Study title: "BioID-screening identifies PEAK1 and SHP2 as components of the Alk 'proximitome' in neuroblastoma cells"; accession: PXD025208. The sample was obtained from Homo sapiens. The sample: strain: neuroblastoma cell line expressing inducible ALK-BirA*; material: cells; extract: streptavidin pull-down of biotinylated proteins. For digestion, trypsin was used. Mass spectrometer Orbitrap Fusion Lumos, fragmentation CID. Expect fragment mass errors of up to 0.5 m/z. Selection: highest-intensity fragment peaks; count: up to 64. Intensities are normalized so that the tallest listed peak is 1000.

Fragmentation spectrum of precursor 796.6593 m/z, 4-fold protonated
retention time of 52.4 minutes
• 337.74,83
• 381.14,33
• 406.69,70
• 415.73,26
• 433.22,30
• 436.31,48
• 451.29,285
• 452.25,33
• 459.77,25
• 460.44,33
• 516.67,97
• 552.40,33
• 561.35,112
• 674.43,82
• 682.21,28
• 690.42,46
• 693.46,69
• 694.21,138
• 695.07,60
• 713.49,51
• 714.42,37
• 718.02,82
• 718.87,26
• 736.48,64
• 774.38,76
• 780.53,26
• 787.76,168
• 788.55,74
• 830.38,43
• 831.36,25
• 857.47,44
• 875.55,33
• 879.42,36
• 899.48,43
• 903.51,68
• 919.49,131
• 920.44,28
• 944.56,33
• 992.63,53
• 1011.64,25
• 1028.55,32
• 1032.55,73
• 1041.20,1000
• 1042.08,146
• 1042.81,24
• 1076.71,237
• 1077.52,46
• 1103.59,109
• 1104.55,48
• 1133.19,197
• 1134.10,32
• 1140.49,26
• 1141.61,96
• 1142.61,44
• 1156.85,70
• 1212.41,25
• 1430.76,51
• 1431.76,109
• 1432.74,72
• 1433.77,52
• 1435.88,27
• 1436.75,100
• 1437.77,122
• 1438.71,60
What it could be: {"(+304.21)-QAGLSSAIAPFSSDSPRPTHPSPQSSNR": 0.90}
Calculated monoisotopic mass: 3182.6029 Da
Precursor error: +1.6 ppm
Share of listed intensity explained: 49%
Bonds covered: 9 of 27
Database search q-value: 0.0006
Protein's organism: Homo sapiens
Measured neutral mass: 3182.608 Da
Order not fixed by the main ion series: A2-G3, S5-A7, F11-S12, S13-D14, S15-R28
Assignments:
  774.38 y14²⁺
  875.55 y16²⁺
  992.63 y18²⁺
  1041.20 y19²⁺
  1076.71 y20²⁺
  1133.19 y21²⁺
  433.22 b1
  561.35 b3
  674.43 b4
  337.74 b4²⁺
  919.49 b7
  1032.55 b8
  1103.59 b9
  830.38 b6-H2O
  1028.55 b18-H2O²⁺
  516.67 y14³⁺ or b8²⁺
  718.02 y20³⁺ or b12²⁺
  831.36 b6-H2O 13C
  920.44 b7 13C
  1104.55 b9 13C